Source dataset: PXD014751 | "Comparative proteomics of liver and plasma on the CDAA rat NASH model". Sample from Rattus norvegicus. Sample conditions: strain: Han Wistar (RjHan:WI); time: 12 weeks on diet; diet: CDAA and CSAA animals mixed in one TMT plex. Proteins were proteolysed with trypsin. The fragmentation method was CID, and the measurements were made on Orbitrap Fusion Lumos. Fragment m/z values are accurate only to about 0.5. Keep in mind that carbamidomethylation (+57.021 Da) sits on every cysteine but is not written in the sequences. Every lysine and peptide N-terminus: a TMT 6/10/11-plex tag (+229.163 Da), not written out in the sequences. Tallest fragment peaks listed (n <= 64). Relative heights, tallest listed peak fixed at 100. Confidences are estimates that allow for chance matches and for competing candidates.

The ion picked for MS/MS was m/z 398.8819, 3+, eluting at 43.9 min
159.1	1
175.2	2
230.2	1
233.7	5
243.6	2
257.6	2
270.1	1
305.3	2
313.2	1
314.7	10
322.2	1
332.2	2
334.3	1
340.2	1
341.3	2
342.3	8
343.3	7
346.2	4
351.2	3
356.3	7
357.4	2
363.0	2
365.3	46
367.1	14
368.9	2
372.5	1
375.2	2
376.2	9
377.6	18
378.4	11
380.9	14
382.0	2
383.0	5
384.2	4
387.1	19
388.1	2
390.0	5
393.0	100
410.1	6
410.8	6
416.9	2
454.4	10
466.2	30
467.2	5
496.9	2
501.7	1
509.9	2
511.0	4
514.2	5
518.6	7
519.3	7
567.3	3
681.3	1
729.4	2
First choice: FHNTPGHR
Confidence: confident, 98%
Mods: only the fixed ones
Molecular formula: C50[13C]4H80N17[15N]O13
Monoisotopic mass: 1193.6257 Da
Mass error: -1.5 ppm
Share of listed intensity explained: 51%
Bonds covered: 4 of 7
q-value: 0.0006
Taxon: Rattus norvegicus
Observed mass: 1193.624 Da
Termini: one end was not made by the enzyme
Residues the ladder does not order: F1-H2, P5-H7
Interpreted peaks: y(4) 466.2 | y(4)++ 233.7 | y(5) +T 567.3 | y(6)++ +N 341.3 | b(2) +FH 514.2 | b(3)++ +N 314.7 | b(4)++ +T 365.3 | b(7)++ +PGH 511.0 | y(3)-H2O 351.2 | precursor-H2O+++ 393.0 | y(4) iso1 467.2